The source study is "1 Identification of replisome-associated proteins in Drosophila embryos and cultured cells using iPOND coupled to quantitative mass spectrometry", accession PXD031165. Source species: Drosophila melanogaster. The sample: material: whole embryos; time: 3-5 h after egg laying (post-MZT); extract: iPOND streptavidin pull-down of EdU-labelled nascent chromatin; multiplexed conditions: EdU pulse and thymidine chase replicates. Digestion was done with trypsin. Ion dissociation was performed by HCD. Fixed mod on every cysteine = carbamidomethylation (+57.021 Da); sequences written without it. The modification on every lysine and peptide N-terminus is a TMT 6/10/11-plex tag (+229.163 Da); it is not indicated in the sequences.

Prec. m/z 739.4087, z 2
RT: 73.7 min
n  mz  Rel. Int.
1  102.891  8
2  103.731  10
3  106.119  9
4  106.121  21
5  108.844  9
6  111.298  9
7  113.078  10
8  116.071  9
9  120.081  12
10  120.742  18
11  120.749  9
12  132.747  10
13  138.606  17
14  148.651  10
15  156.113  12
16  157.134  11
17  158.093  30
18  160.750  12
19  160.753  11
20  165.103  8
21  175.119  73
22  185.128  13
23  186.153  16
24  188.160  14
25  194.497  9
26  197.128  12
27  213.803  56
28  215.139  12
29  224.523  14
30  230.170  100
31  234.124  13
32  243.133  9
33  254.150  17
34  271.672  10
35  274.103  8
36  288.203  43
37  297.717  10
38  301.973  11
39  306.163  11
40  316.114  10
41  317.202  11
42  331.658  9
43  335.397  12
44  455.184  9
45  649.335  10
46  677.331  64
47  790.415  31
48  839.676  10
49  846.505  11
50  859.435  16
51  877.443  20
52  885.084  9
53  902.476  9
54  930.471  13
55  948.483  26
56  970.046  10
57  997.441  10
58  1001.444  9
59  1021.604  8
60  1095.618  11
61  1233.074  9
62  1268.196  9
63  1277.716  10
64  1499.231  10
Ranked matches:
* SSSGELSALELR	99%
Precursor mass error: +2.8 ppm | Cleavages seen: 7 of 11 | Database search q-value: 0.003 | From protein: Bonus, isoform C (bon, A0A0B4KGE5) | Location: 958-969 | Taxon: Drosophila melanogaster | Observed mass: 1476.803 Da | Stretches of unproven order: S2-E5, L9-E10
Labelled peaks:
intact tag: 230.170
y1: 175.119
b5: 677.331
y2: 288.203
b6: 790.415
y1-NH3: 158.093
b8: 948.483
b7: 877.443
b7-H2O: 859.435
b8-H2O: 930.471
b1: 317.202
a5: 649.335
internal SGE: 274.103